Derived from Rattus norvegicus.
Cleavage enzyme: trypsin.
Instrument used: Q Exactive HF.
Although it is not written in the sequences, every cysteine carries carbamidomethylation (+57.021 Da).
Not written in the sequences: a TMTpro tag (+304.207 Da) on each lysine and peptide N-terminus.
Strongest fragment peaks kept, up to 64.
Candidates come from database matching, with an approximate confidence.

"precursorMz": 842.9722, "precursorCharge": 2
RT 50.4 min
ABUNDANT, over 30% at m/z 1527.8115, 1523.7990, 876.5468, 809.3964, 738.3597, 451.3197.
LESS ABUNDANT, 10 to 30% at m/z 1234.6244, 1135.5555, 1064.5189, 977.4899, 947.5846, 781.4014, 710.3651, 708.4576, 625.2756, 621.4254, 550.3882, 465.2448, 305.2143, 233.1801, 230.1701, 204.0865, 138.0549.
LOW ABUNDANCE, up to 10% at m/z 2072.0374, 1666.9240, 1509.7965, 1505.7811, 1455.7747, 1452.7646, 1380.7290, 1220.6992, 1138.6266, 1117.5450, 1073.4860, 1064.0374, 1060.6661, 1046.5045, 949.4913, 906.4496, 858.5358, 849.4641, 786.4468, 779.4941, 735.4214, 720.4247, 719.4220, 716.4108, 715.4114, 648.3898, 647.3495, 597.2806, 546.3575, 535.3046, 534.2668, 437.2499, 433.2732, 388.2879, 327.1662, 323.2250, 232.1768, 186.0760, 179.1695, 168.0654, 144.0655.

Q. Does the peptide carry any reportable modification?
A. The answer is no.

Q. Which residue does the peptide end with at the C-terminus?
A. K, lysine.

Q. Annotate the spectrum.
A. 305.2143 is tag ion, 327.1662 is int APAS, 437.2499 is a1, 451.3197 is y1, 465.2448 is b1, 550.3882 is y2, 597.2806 is a2, 621.4254 is y3, 625.2756 is b2, 708.4576 is y4, 710.3651 is a3, 738.3597 is b3, 779.4941 is y5, 781.4014 is a4, 809.3964 is b4, 858.5358 is y6-H2O, 876.5468 is y6, 906.4496 is b5, 947.5846 is y7, 949.4913 is a6, 977.4899 is b6, 1046.5045 is b7-H2O, 1060.6661 is y8, 1064.5189 is b7, 1117.5450 is b8-H2O, 1135.5555 is b8, 1220.6992 is y9, 1234.6244 is b9

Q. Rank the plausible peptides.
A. CCLAPASAVK
How sure: confident

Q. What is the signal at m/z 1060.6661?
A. The peak at m/z 1060.6661 comes from y8, that is, the last 8 residues (LAPASAVK), charge 1+.